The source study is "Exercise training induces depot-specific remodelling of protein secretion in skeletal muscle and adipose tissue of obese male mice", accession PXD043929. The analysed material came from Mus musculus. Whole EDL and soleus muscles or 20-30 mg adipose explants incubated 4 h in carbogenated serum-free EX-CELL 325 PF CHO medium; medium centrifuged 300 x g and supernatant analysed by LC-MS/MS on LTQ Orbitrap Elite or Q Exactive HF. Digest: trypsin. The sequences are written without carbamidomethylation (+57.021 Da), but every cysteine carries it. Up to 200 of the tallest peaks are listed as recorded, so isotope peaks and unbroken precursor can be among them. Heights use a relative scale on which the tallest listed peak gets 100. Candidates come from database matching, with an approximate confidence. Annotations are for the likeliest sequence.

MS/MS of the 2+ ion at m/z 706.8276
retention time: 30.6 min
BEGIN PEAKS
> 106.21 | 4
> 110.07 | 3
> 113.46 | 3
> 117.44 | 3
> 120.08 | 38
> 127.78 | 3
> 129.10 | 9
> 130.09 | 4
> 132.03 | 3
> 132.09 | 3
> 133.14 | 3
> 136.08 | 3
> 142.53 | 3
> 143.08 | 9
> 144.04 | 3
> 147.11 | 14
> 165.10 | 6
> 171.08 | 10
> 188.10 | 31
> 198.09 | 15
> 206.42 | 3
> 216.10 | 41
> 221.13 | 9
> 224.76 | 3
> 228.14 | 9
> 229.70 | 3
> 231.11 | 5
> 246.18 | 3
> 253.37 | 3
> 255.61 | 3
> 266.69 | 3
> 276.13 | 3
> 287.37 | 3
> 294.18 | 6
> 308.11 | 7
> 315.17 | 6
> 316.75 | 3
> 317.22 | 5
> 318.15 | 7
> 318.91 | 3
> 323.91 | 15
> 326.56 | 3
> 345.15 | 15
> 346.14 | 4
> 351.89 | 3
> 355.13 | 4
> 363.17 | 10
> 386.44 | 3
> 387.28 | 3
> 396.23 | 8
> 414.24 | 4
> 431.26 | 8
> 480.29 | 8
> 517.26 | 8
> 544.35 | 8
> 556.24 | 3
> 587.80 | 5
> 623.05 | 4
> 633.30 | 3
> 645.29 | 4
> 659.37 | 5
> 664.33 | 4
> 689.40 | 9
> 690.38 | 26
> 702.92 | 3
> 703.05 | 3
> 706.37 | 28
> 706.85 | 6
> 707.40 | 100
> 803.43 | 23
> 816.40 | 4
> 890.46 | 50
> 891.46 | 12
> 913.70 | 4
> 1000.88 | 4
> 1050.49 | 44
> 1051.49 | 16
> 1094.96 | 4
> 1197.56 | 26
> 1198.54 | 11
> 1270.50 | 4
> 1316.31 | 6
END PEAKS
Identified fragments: imm F (120.08), y1-H2O (129.10), y1-NH3 (130.09), y1 (147.11), a2 (188.10), b2-H2O (198.09), b2 (216.10), int. LN (228.14), y2 (246.18), int. FC (308.11), y3 (317.22), b3-H2O (345.15), b3-NH3 (346.14), b3 (363.17), y4-NH3 (414.24), y4 (431.26), y5 (544.35), y6 (659.37), y8 (803.43), y9 (890.46), y9 iso1 (891.46), y10 (1050.49), y10 iso1 (1051.49), y11 (1197.56)
Plausible peptides:
1. NTFCSGSDLNAVK [99%]
Modified residues: only the fixed ones | Monoisotopic mass: 1411.6402 Da | Bond coverage: 10 of 12 | From protein: Ethylmalonyl-CoA decarboxylase (Echdc1, Q9D9V3) | Taxon: Mus musculus | Observed mass: 1411.641 Da | Residues the ladder does not order: N1-T2, G6-S7